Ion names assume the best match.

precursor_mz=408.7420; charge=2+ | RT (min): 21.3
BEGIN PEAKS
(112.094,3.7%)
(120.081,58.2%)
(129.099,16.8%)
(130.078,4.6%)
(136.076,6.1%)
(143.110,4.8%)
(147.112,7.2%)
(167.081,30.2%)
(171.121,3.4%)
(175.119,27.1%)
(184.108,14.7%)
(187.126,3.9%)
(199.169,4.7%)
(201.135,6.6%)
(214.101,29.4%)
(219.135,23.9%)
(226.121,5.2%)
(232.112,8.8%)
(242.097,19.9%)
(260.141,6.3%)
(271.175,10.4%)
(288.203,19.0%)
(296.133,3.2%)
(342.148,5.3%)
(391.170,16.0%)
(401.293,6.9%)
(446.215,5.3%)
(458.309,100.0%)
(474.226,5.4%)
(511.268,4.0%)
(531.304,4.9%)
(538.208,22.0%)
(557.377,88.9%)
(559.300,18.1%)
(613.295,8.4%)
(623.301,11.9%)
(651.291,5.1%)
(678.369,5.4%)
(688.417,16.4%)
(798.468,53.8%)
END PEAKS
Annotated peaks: 175.119 = y1 +R | 288.203 = y2 +L | 458.309 = y4 +GI | 557.377 = y5 +V | 688.417 = y6 +M | 271.175 = y2-NH3 | 242.097 = b2-H2O | 342.148 = b3-NH3 | 511.268 = b5-H2O | 232.112 = a2
Possible sequences: {"QMVGILR": "almost certain"}
Mods: none; Error: +0.9 ppm; Intensity explained: 43%; Backbone bonds with an ion: 5 of 6; Stretches of unproven order: G4-I5

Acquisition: Protease: trypsin.